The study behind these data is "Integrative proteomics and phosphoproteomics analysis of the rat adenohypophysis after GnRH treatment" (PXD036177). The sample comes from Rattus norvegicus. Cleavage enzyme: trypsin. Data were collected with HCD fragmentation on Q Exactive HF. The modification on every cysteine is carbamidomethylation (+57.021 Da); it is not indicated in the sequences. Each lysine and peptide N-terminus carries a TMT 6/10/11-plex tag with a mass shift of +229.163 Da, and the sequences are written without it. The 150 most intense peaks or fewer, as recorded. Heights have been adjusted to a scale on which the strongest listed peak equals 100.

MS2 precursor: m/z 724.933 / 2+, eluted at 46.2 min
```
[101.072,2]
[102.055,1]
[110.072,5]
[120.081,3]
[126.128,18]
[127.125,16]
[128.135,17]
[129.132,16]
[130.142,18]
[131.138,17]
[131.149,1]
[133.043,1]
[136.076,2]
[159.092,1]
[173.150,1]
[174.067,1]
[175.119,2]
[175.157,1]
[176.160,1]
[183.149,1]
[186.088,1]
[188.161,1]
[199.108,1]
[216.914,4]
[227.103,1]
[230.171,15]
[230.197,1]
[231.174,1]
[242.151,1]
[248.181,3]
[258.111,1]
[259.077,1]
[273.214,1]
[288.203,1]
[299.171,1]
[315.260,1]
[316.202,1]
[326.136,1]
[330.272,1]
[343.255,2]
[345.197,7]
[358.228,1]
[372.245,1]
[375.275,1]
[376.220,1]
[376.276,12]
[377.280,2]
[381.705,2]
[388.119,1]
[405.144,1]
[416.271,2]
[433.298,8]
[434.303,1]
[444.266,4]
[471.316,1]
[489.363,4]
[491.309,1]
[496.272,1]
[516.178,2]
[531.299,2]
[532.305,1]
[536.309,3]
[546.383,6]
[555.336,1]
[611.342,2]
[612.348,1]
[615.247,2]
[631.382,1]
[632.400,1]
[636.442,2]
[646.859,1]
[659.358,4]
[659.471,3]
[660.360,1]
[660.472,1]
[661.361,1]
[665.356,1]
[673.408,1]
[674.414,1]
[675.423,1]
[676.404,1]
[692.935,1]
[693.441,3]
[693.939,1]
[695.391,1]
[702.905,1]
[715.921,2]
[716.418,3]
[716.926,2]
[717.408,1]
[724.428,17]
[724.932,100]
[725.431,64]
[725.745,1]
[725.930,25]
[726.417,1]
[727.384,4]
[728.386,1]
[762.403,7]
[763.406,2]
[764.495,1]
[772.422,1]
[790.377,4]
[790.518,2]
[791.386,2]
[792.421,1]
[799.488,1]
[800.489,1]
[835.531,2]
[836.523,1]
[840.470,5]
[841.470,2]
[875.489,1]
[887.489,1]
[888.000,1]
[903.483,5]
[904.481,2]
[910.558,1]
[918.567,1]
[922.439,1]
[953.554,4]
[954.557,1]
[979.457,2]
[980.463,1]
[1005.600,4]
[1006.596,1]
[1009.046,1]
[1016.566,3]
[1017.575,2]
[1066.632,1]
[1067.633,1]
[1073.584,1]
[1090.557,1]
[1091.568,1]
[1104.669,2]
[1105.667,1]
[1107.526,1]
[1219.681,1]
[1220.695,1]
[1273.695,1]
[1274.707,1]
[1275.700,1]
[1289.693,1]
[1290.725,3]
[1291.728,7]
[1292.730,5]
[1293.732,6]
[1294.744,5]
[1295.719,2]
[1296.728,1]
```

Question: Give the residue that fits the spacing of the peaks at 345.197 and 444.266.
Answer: The gap comes to 99.069. The residue that fits is valine (V), residue mass 99.068.

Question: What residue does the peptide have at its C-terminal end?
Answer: Lysine [K].

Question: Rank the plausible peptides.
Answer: DVSQMLLGK - near certain, 99%

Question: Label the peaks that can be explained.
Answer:
101.072,Q immonium
126.128,reporter
127.125,reporter
128.135,reporter
129.132,reporter
130.142,reporter
131.138,reporter
131.149,reporter
230.171,intact tag
231.174,intact tag 13C
345.197,b1
376.276,y1
377.280,y1 13C
416.271,a2
433.298,y2
434.303,y2 13C
444.266,b2
531.299,b3
532.305,b3 13C
546.383,y3
659.358,b4
659.471,y4
660.360,b4 13C
660.472,y4 13C
715.921,precursor-18^2+
716.418,precursor-17^2+
716.926,precursor-17^2+ 13C
724.932,precursor^2+
725.431,precursor^2+ 13C
725.930,precursor^2+ 13C2
875.489,a6
903.483,b6
904.481,b6 13C
918.567,y6
1005.600,y7
1006.596,y7 13C
1016.566,b7
1017.575,b7 13C
1073.584,b8
1104.669,y8
1105.667,y8 13C

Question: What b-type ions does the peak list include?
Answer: b1, b2, b3, b4, b6, b7 and b8.

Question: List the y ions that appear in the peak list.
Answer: y1, y2, y3, y4, y6, y7 and y8.

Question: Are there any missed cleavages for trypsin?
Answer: No site was missed.

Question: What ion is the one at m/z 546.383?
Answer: The m/z 546.383 peak is y3, meaning the last 3 residues (LGK), charge 1+.